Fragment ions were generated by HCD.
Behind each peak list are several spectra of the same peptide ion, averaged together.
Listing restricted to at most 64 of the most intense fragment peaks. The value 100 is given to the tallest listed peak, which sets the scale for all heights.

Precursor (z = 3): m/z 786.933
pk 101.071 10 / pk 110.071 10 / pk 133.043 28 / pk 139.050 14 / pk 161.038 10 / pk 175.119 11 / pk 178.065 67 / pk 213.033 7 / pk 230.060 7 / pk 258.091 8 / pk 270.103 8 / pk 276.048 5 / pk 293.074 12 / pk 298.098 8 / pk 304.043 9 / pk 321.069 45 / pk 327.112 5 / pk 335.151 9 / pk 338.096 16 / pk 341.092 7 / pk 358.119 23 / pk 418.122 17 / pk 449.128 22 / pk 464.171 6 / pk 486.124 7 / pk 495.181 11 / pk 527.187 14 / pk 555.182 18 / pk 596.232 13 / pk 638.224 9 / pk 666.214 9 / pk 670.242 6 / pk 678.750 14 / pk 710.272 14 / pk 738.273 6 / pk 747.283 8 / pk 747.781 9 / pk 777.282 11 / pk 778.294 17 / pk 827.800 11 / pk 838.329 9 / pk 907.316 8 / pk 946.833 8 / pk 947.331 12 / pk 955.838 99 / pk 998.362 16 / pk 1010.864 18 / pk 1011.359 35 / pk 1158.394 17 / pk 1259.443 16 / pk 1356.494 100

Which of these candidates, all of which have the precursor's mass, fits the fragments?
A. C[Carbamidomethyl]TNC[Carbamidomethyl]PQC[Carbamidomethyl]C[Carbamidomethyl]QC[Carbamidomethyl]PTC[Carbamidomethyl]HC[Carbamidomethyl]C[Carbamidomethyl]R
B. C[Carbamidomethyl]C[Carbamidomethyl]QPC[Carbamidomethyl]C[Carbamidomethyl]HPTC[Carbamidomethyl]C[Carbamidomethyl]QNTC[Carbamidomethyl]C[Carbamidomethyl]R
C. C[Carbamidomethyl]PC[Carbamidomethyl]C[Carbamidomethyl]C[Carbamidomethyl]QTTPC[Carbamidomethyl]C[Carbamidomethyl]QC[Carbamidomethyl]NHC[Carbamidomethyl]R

B, namely C[Carbamidomethyl]C[Carbamidomethyl]QPC[Carbamidomethyl]C[Carbamidomethyl]HPTC[Carbamidomethyl]C[Carbamidomethyl]QNTC[Carbamidomethyl]C[Carbamidomethyl]R.

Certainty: near certain, 99%
Fragment ions:
101.071  immonium Q
110.071  immonium H
133.043  a1
175.119  y1
258.091  int PC[Carbamidomethyl]
270.103  int C[Carbamidomethyl]H-CO
293.074  a2
298.098  int C[Carbamidomethyl]H
321.069  b2
335.151  y2
418.122  int PC[Carbamidomethyl]C[Carbamidomethyl]
449.128  b3
495.181  y3
555.182  int PC[Carbamidomethyl]C[Carbamidomethyl]H
596.232  y4
670.242  y10-NH3++
678.750  y10++
710.272  y5
738.273  y11-H2O++
747.283  y11++
747.781  y11++ iso1
838.329  y6
907.316  y13++
946.833  y14-H2O++
947.331  y14-NH3++
955.838  y14++
998.362  y7
1010.864  y15-H2O++
1011.359  y15-NH3++
1158.394  y8
1259.443  y9
1356.494  y10